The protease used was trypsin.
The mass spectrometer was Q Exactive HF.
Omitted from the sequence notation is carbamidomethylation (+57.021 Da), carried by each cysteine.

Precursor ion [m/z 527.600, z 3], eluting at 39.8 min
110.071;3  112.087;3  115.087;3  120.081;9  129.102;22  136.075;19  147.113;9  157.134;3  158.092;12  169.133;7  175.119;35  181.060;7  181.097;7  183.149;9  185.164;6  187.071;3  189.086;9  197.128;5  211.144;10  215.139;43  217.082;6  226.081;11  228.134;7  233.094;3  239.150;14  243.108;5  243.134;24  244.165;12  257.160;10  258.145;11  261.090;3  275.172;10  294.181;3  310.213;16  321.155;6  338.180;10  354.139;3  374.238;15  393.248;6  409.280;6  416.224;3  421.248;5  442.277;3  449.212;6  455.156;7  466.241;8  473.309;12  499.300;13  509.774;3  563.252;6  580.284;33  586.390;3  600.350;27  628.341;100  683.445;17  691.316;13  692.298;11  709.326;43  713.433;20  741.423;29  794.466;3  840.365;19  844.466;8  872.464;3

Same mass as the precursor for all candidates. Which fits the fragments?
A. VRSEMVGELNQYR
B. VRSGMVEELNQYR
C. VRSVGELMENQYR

C, which is VRSVGELMENQYR.

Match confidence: very strong, 99%
Annotated peaks: 112.087 -> immonium R-NH3 | 120.081 -> b2-NH3++ | 136.075 -> immonium Y | 158.092 -> y1-NH3 | 175.119 -> y1 | 187.071 -> internal-GE | 215.139 -> internal-EL-CO | 233.094 -> internal-ME-CO | 239.150 -> b2-NH3 | 243.108 -> internal-NQ | 243.134 -> internal-EL | 261.090 -> internal-ME | 321.155 -> y2-NH3 | 338.180 -> y2 | 442.277 -> b4 | 449.212 -> y3-NH3 | 466.241 -> y3 | 499.300 -> b5 | 563.252 -> y4-NH3 | 580.284 -> y4 | 600.350 -> a6 | 628.341 -> b6 | 691.316 -> y5-H2O | 692.298 -> y5-NH3 | 709.326 -> y5 | 713.433 -> a7 | 741.423 -> b7 | 840.365 -> y6 | 844.466 -> a8 | 872.464 -> b8